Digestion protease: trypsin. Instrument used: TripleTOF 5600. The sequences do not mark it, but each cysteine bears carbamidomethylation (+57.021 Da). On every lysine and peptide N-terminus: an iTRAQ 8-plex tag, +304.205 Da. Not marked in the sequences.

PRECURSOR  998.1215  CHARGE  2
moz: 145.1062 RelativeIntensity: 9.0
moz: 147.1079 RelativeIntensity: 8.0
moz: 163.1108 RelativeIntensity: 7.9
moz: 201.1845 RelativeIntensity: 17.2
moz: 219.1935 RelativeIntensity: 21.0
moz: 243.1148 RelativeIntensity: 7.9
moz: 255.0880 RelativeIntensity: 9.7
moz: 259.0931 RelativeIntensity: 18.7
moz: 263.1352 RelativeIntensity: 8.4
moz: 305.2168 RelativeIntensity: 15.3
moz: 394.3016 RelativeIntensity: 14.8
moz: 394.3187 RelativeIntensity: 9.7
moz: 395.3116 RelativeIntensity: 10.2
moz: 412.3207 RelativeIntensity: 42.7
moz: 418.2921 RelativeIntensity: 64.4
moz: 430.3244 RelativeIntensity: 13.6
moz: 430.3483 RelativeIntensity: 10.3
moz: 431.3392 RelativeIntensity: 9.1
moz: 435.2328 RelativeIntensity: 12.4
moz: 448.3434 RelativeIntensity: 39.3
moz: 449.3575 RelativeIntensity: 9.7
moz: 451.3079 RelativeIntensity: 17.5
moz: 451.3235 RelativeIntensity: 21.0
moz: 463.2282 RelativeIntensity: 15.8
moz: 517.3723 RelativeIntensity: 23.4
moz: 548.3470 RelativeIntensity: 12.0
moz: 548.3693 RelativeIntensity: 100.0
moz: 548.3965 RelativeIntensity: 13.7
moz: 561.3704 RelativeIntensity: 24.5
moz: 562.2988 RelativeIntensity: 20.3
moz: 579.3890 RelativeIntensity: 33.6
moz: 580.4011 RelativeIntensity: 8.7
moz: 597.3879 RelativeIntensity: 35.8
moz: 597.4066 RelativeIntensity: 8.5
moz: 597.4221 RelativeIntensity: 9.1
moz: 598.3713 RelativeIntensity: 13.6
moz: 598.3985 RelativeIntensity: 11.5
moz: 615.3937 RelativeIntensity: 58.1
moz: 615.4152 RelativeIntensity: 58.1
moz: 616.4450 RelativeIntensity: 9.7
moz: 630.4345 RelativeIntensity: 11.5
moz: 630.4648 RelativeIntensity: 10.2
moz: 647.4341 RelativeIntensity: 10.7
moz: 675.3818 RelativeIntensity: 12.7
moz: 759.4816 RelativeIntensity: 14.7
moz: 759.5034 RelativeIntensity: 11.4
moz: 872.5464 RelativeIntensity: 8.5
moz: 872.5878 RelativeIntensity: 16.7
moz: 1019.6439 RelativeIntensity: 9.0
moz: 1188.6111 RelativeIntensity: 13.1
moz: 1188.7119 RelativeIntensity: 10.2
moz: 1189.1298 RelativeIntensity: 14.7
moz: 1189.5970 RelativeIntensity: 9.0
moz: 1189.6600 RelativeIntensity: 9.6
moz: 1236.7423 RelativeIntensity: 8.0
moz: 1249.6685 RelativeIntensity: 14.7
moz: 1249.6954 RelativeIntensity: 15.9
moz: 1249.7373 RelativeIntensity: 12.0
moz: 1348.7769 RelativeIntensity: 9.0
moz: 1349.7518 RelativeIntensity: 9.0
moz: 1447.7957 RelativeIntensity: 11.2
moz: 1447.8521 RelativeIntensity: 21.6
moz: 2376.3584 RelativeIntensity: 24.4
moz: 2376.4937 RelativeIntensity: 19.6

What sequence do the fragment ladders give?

The precursor sits at m/z 998.1215 with charge 2+, so the neutral mass is 1994.228 Da.

We read the y series from the C-terminus, starting from water plus a proton (19.018):
y1 451.3235: +432.3057 = K(+304.21)
y2 548.3693: +97.0458 = P
y3 647.4341: +99.0648 = V
Last y ion to MH+: 1347.80 = a stretch of undetermined residues

b series | from N-terminus | start H+ (1.007):
b1 418.2921: +417.2848 = L/I with the terminal +304.21
b2 517.3723: +99.0802 = V
b4 759.4816: +242.1093 = possibly E + L/I, or N + Q
b6 1019.6439: +260.1623 = possibly F + L/I
b8 1249.6954: +230.0515 = possibly D + D
b9 1348.7769: +99.0815 = V
b10 1447.8521: +99.0752 = V
MH+ minus water minus the last b ion: 529.37 = possibly K(+304.21) + P

Putting the steps together: LV{242.1093}{260.1623}{230.0515}VVPK. This is not a full sequence. Each L may be isoleucine.

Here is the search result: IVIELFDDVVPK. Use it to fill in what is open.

242.1093: IE, 242.127 by calculation
260.1623: LF, 260.152 by calculation
230.0515: DD, 230.054 by calculation
The peptide's calculated mass is 1994.191 Da.

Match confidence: confident
Peaks accounted for: 418.2921 = b1, 451.3235 = y1, 517.3723 = b2, 548.3693 = y2, 647.4341 = y3, 759.4816 = b4, 872.5878 = b5, 1019.6439 = b6, 1249.6954 = b8, 1348.7769 = b9, 1447.8521 = b10